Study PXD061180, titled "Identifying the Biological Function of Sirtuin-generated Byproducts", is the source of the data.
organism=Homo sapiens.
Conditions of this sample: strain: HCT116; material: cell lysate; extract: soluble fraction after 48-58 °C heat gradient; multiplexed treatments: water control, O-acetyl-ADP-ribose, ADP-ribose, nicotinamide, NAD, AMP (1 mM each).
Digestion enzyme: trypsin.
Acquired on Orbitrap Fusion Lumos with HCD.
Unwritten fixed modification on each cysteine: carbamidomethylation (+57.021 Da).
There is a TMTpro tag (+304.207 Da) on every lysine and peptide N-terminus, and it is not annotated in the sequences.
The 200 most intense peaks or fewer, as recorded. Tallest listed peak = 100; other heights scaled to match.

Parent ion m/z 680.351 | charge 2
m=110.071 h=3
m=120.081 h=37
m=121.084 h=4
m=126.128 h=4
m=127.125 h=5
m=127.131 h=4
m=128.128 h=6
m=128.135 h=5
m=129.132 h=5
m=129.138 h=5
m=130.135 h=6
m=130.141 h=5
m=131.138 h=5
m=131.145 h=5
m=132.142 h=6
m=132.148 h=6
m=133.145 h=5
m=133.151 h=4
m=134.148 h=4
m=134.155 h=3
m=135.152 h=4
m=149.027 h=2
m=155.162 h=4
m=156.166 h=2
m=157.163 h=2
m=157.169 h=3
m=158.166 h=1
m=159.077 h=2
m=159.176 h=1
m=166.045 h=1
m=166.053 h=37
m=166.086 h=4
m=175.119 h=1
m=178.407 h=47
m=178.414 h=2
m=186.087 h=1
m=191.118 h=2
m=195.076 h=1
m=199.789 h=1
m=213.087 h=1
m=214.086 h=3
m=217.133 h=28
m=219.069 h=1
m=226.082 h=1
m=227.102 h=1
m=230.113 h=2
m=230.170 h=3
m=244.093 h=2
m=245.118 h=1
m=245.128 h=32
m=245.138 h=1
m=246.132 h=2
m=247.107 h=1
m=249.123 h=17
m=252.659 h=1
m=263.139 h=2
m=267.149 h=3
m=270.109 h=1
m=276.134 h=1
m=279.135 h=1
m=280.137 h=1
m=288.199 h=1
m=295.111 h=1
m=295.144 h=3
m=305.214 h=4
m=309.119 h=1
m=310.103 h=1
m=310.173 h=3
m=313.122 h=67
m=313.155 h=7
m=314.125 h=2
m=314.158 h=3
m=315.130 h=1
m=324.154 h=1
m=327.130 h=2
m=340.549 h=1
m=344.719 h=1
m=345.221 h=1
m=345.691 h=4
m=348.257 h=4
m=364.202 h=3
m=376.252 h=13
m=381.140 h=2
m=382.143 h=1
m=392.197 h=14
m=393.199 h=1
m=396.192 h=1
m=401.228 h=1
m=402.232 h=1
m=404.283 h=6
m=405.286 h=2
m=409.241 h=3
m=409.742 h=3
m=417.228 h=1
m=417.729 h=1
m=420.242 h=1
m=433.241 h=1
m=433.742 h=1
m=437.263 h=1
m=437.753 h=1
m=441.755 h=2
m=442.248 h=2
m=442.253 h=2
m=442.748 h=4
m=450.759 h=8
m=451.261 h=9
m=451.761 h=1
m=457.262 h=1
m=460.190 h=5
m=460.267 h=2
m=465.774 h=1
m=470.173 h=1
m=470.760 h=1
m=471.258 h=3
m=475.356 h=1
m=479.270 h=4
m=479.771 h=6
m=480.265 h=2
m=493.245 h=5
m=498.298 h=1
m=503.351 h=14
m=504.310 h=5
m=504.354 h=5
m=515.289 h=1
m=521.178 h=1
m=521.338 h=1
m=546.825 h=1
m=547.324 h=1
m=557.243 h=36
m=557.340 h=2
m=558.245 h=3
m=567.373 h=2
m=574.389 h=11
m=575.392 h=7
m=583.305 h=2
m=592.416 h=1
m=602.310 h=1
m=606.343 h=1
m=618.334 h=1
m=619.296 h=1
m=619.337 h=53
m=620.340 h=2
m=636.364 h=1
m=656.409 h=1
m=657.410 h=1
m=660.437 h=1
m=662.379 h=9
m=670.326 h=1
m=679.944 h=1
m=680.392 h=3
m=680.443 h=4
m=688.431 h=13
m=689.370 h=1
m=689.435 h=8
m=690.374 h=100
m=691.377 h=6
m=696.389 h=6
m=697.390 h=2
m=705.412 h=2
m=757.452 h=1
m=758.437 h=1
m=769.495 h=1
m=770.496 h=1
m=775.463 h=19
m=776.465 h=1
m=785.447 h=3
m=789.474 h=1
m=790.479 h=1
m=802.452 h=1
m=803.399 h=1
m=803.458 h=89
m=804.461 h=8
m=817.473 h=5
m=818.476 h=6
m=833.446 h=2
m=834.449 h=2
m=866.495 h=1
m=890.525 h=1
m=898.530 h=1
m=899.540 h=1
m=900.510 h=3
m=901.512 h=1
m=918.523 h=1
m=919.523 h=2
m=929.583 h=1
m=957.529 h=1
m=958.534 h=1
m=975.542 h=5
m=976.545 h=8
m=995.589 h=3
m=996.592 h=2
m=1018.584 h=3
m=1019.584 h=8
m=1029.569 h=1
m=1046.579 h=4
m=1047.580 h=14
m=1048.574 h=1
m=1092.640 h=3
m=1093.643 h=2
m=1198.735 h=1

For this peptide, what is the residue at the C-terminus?
M, methionine.

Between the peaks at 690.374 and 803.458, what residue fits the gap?
Peak-to-peak difference 113.084; matches leucine or isoleucine (L/I), residue mass 113.084.

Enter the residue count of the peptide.
9 residues in total.

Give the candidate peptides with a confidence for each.
1. AQDALPFFM[Oxidation]	firm

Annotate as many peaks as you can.
m/z 120.081: imm F
m/z 121.084: imm F isotope
m/z 126.128: reporter ion
m/z 127.125: reporter ion
m/z 127.131: reporter ion
m/z 128.128: reporter ion
m/z 128.135: reporter ion
m/z 129.132: reporter ion
m/z 129.138: reporter ion
m/z 130.135: reporter ion
m/z 130.141: reporter ion
m/z 131.138: reporter ion
m/z 131.145: reporter ion
m/z 132.142: reporter ion
m/z 132.148: reporter ion
m/z 133.145: reporter ion
m/z 133.151: reporter ion
m/z 134.148: reporter ion
m/z 134.155: reporter ion
m/z 135.152: reporter ion
m/z 166.053: y_1
m/z 217.133: PF-CO internal
m/z 244.093: QD internal
m/z 245.128: PF internal
m/z 246.132: PF internal isotope
m/z 249.123: y_2-CH4SO
m/z 267.149: FF-CO internal
m/z 295.111: y_2-H2O
m/z 295.144: FF internal
m/z 305.214: tag ion
m/z 313.122: y_2
m/z 314.125: y_2 isotope
m/z 315.130: QDA internal
m/z 348.257: a_1
m/z 376.252: b_1
m/z 392.197: PFF internal
m/z 393.199: PFF internal isotope
m/z 396.192: y_3-CH4SO
m/z 460.190: y_3
m/z 493.245: y_4-CH4SO
m/z 504.310: b_2
m/z 557.243: y_4
m/z 558.245: y_4 isotope
m/z 602.310: b_3-NH3
m/z 619.337: b_3
m/z 620.340: b_3 isotope
m/z 662.379: a_4
m/z 670.326: y_5
m/z 690.374: b_4
m/z 691.377: b_4 isotope
m/z 775.463: a_5
m/z 776.465: a_5 isotope
m/z 785.447: b_5-H2O
m/z 803.458: b_5
m/z 804.461: b_5 isotope
m/z 900.510: b_6
m/z 901.512: b_6 isotope
m/z 1019.584: a_7
m/z 1029.569: b_7-H2O
m/z 1047.580: b_7

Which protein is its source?
Cytoskeleton-associated protein 5 (CKAP5, Q14008), residues 1038 to 1046.

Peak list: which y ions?
y1, y2, y3, y4 and y5.